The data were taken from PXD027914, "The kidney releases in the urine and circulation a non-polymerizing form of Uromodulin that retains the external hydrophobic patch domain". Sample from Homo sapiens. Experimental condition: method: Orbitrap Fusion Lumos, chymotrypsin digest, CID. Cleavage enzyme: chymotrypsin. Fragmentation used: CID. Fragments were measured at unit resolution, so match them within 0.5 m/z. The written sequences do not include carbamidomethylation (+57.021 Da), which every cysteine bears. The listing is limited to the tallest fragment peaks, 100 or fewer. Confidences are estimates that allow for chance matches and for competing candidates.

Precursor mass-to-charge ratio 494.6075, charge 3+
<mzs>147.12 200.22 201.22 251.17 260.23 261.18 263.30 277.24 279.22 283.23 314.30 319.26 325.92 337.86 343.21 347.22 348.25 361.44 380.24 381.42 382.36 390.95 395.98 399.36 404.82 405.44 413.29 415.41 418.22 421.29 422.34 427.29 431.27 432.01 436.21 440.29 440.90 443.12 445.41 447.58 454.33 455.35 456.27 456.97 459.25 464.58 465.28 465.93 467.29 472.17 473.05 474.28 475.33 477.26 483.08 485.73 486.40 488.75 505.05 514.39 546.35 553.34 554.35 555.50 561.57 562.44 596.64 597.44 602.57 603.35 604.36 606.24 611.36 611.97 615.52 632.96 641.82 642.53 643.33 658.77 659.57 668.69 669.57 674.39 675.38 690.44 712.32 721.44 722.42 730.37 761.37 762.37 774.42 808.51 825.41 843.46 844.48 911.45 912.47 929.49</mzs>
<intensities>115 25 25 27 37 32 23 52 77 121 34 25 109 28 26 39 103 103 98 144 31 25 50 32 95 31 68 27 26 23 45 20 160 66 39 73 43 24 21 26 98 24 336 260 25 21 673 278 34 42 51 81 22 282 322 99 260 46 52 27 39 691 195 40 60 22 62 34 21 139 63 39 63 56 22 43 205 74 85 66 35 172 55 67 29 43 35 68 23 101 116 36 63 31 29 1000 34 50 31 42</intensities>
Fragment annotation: y1 +K at 147.12; y4 +NVN at 474.28; y5 +E at 603.35; y6 +A at 674.39; y7 +S at 761.37; y7^2 at 381.42; y9 +PA at 929.49; y9^2 at 465.28; b4 at 454.33; b5 +V at 553.34; b6^2 +P at 325.92; b7 +A at 721.44; b7^2 at 361.44; b8 +S at 808.51; b8^2 at 404.82; b13^2 at 668.69; y4-18 at 456.27; b9-18^2 at 431.27; b4 iso1 at 455.35; y4 iso1 at 475.33; b5 iso1 at 554.35; y5 iso1 at 604.36; y6 iso1 at 675.38; b7 iso1 at 722.42; y7 iso1 at 762.37
ID: RPSLVPASAENVNK (prob. 99%)
Modified residues: none; Formula: C63H108N20O21; Precursor mass error: +0.6 ppm; Bond coverage: 8 of 13; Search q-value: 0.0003; Species: Homo sapiens; Measured neutral mass: 1480.801 Da; Specificity: one end was not made by the enzyme